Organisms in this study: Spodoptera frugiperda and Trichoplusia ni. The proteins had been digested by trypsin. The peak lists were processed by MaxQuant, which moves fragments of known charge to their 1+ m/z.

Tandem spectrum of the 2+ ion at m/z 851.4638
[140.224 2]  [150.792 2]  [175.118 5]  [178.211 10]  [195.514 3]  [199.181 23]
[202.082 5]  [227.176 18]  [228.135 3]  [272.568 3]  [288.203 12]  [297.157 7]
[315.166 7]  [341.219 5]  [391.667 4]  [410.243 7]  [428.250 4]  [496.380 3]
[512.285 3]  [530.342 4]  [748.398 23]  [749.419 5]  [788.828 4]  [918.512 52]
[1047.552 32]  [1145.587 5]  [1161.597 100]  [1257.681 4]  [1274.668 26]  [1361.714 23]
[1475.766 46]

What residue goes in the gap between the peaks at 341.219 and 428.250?
Peak-to-peak difference 87.031; matches serine (S), residue mass 87.032.

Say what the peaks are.
y1 +R (175.118), y2 +I (288.203), y6 (748.398), y8 +GL (918.512), y9 +E (1047.552), y10 +N (1161.597), y11 +L (1274.668), y12 +S (1361.714), y13 +N (1475.766), b2 +LI (227.176), b3 +N (341.219), b4 +S (428.250), b4-H2O (410.243), a2 (199.181), int(NS) (202.082), int(IN) (228.135), int(INS-H2O) (297.157), int(INS) (315.166)

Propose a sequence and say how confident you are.
1) LINSLNEGLSMLEIR (confidence 99%)

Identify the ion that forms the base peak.
The peak at m/z 1161.597 is the ion y10, which here means the last 10 residues (NEGLSMLEIR), charge 1+.

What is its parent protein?
Hydroxymethylglutaryl-CoA synthase (LOC113505077, A0A7E5WRH5, Trichoplusia ni), residues 387 to 401.

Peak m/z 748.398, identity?
m/z 748.398 represents y6, namely the last 6 residues (SMLEIR), charge 1+.

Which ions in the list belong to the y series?
y1, y2, y6, y8, y9, y10, y11, y12 and y13.